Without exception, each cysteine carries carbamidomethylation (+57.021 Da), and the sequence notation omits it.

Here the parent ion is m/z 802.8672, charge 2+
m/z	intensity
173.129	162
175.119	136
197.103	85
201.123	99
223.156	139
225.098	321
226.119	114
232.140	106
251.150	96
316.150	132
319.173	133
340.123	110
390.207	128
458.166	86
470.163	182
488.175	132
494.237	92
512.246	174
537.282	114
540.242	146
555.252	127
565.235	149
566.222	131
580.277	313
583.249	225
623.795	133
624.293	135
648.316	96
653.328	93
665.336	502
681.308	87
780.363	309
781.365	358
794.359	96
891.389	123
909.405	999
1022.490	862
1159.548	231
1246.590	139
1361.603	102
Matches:
* (+43.01)-SLDSHIEDQFASGR [strong]
Molecular formula: C66H101N21O26 | Precursor error: -1.8 ppm | Bond coverage: 12 of 13 | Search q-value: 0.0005
Fragment matches:
175.119,y1
197.103,internal SH-CO
223.156,internal HI-CO
225.098,internal SH
226.119,b2-H2O
232.140,y2
251.150,internal HI
316.150,internal LDS
319.173,y3
340.123,internal DSH
390.207,y4
537.282,y5
555.252,a5
565.235,b5-H2O
580.277,y10^2+
583.249,b5
623.795,y11^2+
624.293,y11^2+ 13C
648.316,y6-NH3
665.336,y6
681.308,y12^2+
780.363,y7
794.359,prec-NH3^2+
891.389,y8-H2O
909.405,y8
1022.490,y9
1159.548,y10
1246.590,y11
1361.603,y12

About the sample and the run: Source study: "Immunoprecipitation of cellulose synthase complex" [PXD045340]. The biological material was derived from Arabidopsis thaliana. Digestion protease: trypsin. The peptide ions were fragmented by HCD; the mass spectrometer was Q Exactive.